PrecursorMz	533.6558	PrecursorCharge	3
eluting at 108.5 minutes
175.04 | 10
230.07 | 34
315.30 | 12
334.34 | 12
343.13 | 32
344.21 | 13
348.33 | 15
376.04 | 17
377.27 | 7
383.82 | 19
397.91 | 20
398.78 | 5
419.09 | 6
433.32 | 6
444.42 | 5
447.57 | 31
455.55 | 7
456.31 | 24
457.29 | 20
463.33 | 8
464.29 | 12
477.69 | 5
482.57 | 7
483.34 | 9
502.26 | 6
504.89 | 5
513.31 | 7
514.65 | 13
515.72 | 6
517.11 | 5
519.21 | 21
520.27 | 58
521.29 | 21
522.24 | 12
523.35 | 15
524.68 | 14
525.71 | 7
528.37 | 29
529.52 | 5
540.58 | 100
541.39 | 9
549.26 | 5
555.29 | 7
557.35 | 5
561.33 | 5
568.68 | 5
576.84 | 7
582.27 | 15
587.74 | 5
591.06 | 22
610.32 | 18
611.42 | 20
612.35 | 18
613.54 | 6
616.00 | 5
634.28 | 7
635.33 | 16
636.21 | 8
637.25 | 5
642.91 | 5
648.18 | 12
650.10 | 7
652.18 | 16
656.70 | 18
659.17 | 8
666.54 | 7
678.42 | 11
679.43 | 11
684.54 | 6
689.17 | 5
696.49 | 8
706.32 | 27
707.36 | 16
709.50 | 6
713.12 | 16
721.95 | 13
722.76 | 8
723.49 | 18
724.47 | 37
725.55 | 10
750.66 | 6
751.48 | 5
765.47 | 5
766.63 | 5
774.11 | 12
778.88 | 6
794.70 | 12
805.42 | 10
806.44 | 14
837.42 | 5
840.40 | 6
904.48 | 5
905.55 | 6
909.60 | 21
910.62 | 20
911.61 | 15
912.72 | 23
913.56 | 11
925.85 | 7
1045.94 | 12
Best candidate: (tmt)-RPIVVVADTMLR (99%)
Elemental formula: C68[13C]4H128N19[15N]O18S
Theoretical neutral mass: 1597.9541 Da
Mass error: -5.3 ppm
Backbone bonds with an ion: 9 of 11
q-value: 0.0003
Observed mass: 1597.946 Da
Interpreted peaks: 175.04 = y(1), 520.27 = y(4), 635.33 = y(5), 706.32 = y(6), 805.42 = y(7), 904.48 = y(8), 483.34 = b(2), 348.33 = b(4)²⁺, 794.70 = b(5), 397.91 = b(5)²⁺, 447.57 = b(6)²⁺, 540.58 = b(8)²⁺, 591.06 = b(9)²⁺, 656.70 = b(10)²⁺, 713.12 = b(11)²⁺, 678.42 = b(4)-NH3, 521.29 = y(4) iso1, 636.21 = y(5) iso1, 707.36 = y(6) iso1

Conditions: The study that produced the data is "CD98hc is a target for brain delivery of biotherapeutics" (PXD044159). Species of origin: Homo sapiens. Proteolysis: trypsin. Measured on Orbitrap Fusion (CID). Low-resolution MS/MS; allow 0.5 m/z on fragment masses.